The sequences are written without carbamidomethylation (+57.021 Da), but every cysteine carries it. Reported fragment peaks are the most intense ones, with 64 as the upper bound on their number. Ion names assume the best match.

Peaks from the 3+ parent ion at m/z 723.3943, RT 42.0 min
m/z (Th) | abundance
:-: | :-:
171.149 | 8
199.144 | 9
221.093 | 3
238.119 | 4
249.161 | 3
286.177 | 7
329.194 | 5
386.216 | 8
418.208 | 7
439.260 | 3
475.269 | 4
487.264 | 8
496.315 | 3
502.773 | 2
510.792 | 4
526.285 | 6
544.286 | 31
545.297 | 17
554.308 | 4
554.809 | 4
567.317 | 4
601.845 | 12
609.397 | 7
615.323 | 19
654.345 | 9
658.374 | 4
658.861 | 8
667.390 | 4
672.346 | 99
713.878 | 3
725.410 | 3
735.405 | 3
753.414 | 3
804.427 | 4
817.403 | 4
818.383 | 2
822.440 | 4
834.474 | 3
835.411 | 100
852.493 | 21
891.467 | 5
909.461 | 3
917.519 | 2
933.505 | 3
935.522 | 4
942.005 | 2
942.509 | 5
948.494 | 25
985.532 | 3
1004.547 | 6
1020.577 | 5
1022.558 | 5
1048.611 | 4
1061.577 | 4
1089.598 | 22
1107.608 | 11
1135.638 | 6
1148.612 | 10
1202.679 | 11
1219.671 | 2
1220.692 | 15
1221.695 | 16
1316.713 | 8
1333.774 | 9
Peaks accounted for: y_3 at 329.194; y_4 at 386.216; y_5 at 487.264; y_6 at 544.286; y_7 at 615.323; y_8 at 672.346; y_9 at 835.411; y_9++ at 418.208; y_10 at 948.494; y_11 at 1061.577; y_12 at 1148.612; y_14 at 1316.713; y_14++ at 658.861; y_19++ at 942.005; y_20++ at 985.532; b_2 at 199.144; b_3 at 286.177; b_5 at 496.315; b_6 at 609.397; b_8 at 852.493; b_10 at 1020.577; b_11 at 1107.608; b_12 at 1220.692; b_13 at 1333.774; y_9-H2O at 817.403; y_9-NH3 at 818.383; y_15-H2O++ at 713.878; b_8-H2O at 834.474; b_11-H2O at 1089.598; b_12-H2O at 1202.679; a_2 at 171.149; int(YG) at 221.093; int(PLLD) at 439.260; int(PLLDQ) at 567.317; b_12 13C at 1221.695
Potential peptides: {"VVSPLLDQPASLLYGAGTGGPR": 0.99}
Mods: none
Precursor mass error: -1.2 ppm
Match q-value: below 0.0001
Order not fixed by the main ion series: P4-L5, D7-Q8, P9-A10, G20-R22

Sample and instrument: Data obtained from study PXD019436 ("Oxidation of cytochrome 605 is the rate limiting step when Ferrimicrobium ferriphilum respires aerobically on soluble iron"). Source organism: Ferrimicrobium acidiphilum DSM 19497. The digestion used trypsin. Spectra from Orbitrap Fusion, fragmentation method HCD.